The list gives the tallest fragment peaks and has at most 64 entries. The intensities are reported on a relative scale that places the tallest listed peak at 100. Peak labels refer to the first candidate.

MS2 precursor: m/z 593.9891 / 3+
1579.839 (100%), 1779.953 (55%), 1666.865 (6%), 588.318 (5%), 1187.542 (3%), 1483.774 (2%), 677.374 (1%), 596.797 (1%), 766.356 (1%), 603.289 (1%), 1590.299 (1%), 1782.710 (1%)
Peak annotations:
y11++ 677.374
y13 1579.839
y14 1666.865
parent-NH3+++ 588.318
parent 1779.953
Top hit: LSPETK[hydroxyisobutyryl]DHAVDLIQK
Assignment confidence: 0.30
Close rivals: LSPETKDHAVDLIQK[hydroxyisobutyryl], probability 0.05
The site of the modification is ambiguous.

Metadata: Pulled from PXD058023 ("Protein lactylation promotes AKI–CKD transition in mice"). The sample was taken from Mus musculus. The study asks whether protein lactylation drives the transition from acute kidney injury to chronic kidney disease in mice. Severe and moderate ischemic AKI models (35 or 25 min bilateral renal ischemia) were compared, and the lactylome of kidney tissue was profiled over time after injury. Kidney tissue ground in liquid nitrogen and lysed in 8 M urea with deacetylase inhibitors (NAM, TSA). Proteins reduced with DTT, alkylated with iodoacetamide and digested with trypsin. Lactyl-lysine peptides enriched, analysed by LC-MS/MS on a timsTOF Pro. Sample details: material: kidney. Digest: trypsin. Measurements were performed with timsTOF Pro as the instrument. Fragments with a clear isotope pattern were recalculated as singly charged ions.